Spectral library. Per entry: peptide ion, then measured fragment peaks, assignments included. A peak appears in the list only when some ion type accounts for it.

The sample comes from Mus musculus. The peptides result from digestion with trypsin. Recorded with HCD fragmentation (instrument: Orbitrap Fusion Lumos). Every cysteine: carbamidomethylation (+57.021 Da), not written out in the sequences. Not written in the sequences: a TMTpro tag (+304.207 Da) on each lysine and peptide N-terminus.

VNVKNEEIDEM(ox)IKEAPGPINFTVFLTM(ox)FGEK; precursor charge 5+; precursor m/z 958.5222
120.081 <47>[Imm-F]  226.118 <10>[APG internal]  249.090 <15>[TM(ox) internal]
262.119 <10>[NF internal]  305.215 <17>[whole tag]  325.188 <9>[PIN internal]
365.219 <14>[PGPI internal]  404.283 <11>[b1]  451.320 <73>[y1]
462.235 <11>[NFTV internal]  479.262 <20>[PGPIN internal]  525.353 <15>[b4^2+]
562.352 <16>[y2-18]  580.361 <22>[y2]  582.376 <9>[b5^2+]
626.329 <22>[PGPINF internal]  633.392 <13>[KEA internal]  637.385 <90>[y3]
646.897 <10>[b6^2+]  711.419 <34>[b7^2+]  767.958 <20>[b8^2+]
784.453 <74>[y4]  824.474 <15>[b13^3+]  825.470 <41>[b9^2+]
867.489 <59>[b14^3+]  889.996 <9>[b10^2+]  891.165 <100>[b15^3+]
931.492 <14>[y5]  942.529 <23>[b17^3+]  963.513 <17>[b11^2+]
968.540 <19>[y6-64]  1012.565 <20>[b19^3+]  1032.539 <21>[y6]
1050.584 <12>[b20^3+]  1127.617 <26>[y7-18]  1300.728 <12>[b14^2+]
Certainty: 90%

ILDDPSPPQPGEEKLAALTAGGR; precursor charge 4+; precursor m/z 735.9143
101.071 <5>[Imm-Q]  226.119 <15>[PQ internal]  305.215 <5>[whole tag]
323.172 <16>[PPQ internal]  390.304 <6>[a1]  418.299 <22>[b1]
461.247 <3>[y5]  531.383 <10>[b2]  558.656 <8>[y14^3+]
574.331 <5>[y6]  631.399 <5>[y10^2+]  633.692 <6>[y16^3+]
645.366 <8>[y7]  646.412 <19>[b3]  666.044 <94>[y17^3+]
695.922 <4>[y11^2+]  716.405 <10>[y8]  761.438 <63>[b4]
788.951 <7>[y13^2+]  829.488 <5>[y9]  837.481 <100>[y14^2+]
892.497 <3>[y15-18^2+]  893.000 <8>[y15-17^2+]  901.506 <8>[y15^2+]
917.527 <10>[a6]  927.512 <19>[b6-18]  945.523 <39>[b6]
950.036 <29>[y16^2+]  998.565 <19>[y17^2+]  1673.951 <5>[y14]
Certainty: 99%

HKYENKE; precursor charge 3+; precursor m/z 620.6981
305.214 <100>[whole tag]  414.278 <48>[a1]  437.790 <66>[b2^2+]
442.273 <93>[b1]  519.323 <46>[b3^2+]  580.362 <29>[y2]
583.844 <40>[b4^2+]  640.869 <41>[b5^2+]  694.405 <54>[y3]
709.911 <59>[y6^2+]  823.445 <54>[y4]  986.513 <97>[y5]
1263.700 <20>[b5-17]
Certainty: 99%

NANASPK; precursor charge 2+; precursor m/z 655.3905
305.214 <18>[whole tag]  419.258 <28>[b1]  451.320 <16>[y1]
462.300 <4>[a2]  490.295 <16>[b2]  548.373 <100>[y2]
576.343 <6>[a3]  604.337 <29>[b3]  635.406 <31>[y3]
646.876 <24>[prec-17^2+]  675.376 <36>[b4]  706.441 <12>[y4]
734.412 <8>[a5]  744.399 <8>[b5-18]  745.385 <5>[b5-17]
762.407 <59>[b5]  803.457 <3>[y5-17]  820.483 <14>[y5]
891.524 <9>[y6]
Certainty: 99%